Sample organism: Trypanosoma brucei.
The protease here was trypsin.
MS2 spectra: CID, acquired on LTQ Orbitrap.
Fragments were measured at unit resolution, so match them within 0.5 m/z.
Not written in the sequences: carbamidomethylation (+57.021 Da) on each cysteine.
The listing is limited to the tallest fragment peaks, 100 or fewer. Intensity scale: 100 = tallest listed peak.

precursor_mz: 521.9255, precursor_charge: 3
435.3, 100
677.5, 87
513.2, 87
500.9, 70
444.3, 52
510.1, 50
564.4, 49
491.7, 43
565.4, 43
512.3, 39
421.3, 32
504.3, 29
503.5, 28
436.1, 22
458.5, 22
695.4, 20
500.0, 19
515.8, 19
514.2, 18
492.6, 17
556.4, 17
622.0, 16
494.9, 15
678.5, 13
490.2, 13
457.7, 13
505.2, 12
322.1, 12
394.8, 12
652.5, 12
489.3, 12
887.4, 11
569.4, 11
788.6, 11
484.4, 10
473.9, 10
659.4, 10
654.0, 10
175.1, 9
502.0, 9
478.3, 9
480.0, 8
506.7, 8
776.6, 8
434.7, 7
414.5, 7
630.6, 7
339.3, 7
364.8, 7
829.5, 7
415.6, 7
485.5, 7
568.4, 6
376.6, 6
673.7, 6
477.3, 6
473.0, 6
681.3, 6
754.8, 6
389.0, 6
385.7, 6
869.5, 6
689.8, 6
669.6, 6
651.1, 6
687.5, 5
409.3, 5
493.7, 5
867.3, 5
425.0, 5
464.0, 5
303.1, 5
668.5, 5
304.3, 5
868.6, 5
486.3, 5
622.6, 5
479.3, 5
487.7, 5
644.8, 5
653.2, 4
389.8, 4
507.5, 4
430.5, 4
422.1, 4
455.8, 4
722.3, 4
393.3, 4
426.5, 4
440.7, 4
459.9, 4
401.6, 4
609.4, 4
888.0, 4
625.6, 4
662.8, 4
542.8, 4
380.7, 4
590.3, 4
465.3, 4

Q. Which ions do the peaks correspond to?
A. y1 +R at 175.1, y2 +M[Oxidation] at 322.1, y3 +L at 435.3, y4 +E at 564.4, y5 +L at 677.5, y6 +V at 776.6, b7 at 788.6, b7^2+ at 394.8, b8 +V at 887.4, b8^2+ at 444.3, b9^2+ +L at 500.9, b11^2+ +EL at 622.0, y5-18 at 659.4, b10-18^2+ at 556.4, b12^2+ or y12-18^2+ at 695.4, y3 13C at 436.1, y5 13C at 678.5

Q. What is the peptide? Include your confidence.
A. REPCSGTVLELM[Oxidation]R
Estimated probability: 99%

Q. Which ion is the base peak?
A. For m/z 435.3, the assignment is y3: the last 3 residues (LMR), charge 1+.